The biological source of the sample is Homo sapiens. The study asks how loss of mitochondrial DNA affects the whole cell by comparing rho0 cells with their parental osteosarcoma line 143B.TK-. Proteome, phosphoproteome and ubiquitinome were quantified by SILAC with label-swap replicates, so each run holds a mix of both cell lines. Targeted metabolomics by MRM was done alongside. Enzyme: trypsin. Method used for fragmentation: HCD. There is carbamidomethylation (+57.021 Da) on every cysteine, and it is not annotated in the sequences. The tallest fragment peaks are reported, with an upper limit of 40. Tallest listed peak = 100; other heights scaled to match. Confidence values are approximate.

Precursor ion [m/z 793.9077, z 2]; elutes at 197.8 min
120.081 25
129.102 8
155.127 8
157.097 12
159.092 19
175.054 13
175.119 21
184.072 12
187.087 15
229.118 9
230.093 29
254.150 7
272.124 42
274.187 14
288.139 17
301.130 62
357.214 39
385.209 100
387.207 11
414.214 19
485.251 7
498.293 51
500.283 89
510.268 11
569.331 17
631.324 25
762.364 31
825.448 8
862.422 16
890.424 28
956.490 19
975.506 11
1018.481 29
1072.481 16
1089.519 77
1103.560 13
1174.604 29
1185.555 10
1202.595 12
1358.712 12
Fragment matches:
a(1)	129.102
b(1)	157.097
y(1)	175.119
int(DL)	229.118
b(2)	272.124
y(2)	274.187
a(3)	357.214
b(3)	385.209
b(4)	498.293
y(4)	500.283
b(5)	569.331
y(5)	631.324
y(6)	762.364
b(7)	825.448
y(7)	890.424
b(8)	956.490
y(8)	1018.481
y(9)	1089.519
y(10)	1202.595
Call: [Carbamyl]-LDLIAQQMMPEVR
Est. probability: 99%
Mods: carbamylation on the N-terminus; Elemental formula: C67H115N19O21S2; Monoisotopic mass: 1585.7956 Da; Precursor error: +3.3 ppm; Share of listed intensity explained: 64%; Backbone bonds with an ion: 11 of 12; Protein: V-type proton ATPase subunit E 1 (ATP6V1E1, P36543); Position in protein: 200-212; Species: Homo sapiens